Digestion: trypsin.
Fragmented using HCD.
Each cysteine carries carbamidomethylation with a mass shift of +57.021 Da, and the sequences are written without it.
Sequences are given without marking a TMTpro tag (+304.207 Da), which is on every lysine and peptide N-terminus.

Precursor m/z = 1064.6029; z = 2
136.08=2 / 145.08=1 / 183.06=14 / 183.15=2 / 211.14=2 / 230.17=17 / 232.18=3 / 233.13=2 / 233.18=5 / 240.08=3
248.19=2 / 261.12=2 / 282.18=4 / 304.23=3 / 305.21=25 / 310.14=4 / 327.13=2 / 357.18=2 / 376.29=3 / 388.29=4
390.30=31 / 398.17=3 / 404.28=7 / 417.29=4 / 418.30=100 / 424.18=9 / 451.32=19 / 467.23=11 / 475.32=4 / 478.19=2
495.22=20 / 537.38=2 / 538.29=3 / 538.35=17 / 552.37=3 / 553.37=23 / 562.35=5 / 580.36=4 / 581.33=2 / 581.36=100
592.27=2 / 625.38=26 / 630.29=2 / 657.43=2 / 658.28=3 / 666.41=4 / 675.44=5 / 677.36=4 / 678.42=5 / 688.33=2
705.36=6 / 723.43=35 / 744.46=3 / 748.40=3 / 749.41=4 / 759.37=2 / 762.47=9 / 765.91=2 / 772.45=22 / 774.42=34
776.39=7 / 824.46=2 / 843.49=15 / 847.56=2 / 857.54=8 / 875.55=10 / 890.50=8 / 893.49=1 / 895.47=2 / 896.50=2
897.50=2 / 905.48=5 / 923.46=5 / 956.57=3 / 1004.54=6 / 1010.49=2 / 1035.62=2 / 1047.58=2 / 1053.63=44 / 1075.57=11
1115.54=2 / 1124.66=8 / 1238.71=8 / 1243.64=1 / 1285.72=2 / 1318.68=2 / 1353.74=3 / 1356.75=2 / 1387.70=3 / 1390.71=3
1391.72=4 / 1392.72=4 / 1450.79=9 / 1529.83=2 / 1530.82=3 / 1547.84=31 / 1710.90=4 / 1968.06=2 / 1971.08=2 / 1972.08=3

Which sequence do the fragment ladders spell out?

Precursor neutral mass is 2127.191 Da (m/z 1064.6029, charge state 2+).

Beginning at water plus a proton (19.018), read the y ions from the C-terminus:
y1 451.32: +432.30 = K(+304.21)
y2 538.35: +87.03 = S
y3 625.38: +87.03 = S
y4 772.45: +147.07 = F
y5 843.49: +71.04 = A
y6 956.57: +113.08 = L/I
y7 1053.63: +97.06 = P
y8 1124.66: +71.03 = A
y9 1238.71: +114.05 = N
y10 1353.74: +115.03 = D
y11 1450.79: +97.05 = P
y12 1547.84: +97.05 = P
y13 1710.90: +163.06 = Y
Going from the last y ion to the whole peptide (MH+): 417.30 = L/I with the terminal +304.21

The b ions, taken from the N-terminus, build up from a proton (1.007):
b1 418.30: +417.29 = L/I with the terminal +304.21
b2 581.36: +163.06 = Y
b3 678.42: +97.06 = P
b5 890.50: +212.08 = a gap that may be D + P (this step gives no order)
b6 1004.54: +114.04 = N
b7 1075.57: +71.03 = A
b9 1285.72: +210.15 = a gap that may be L/I + P (this step gives no order)
b10 1356.75: +71.03 = A

The spectrum matches LYPPDNAPLAFSSK, whose calculated mass is 2127.186 Da. The masses do not tell L from I, so that choice is not read from the ladders.

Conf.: very high, 99%
Labelled peaks: immonium Y 136.08; internal PL-CO 183.15; internal PL 211.14; internal YP-CO 233.13; internal YP 261.12; internal APL 282.18; whole tag 305.21; internal PPD 310.14; internal PDN 327.13; a1 390.30; internal PDNA 398.17; b1 418.30; internal PPDN 424.18; y1 451.32; internal PPDNA 495.22; y2 538.35; a2 553.37; b2 581.36; internal PPDNAP 592.27; y3 625.38; b3 678.42; y12-NH3++ 765.91; y4 772.45; y12++ 774.42; y5 843.49; b5 890.50; y6 956.57; b6 1004.54; y7-H2O 1035.62; a7 1047.58; y7 1053.63; b7 1075.57; y8 1124.66; y9 1238.71; b9 1285.72; y10 1353.74; b10 1356.75; y11 1450.79; y12-H2O 1529.83; y12-NH3 1530.82; y12 1547.84; y13 1710.90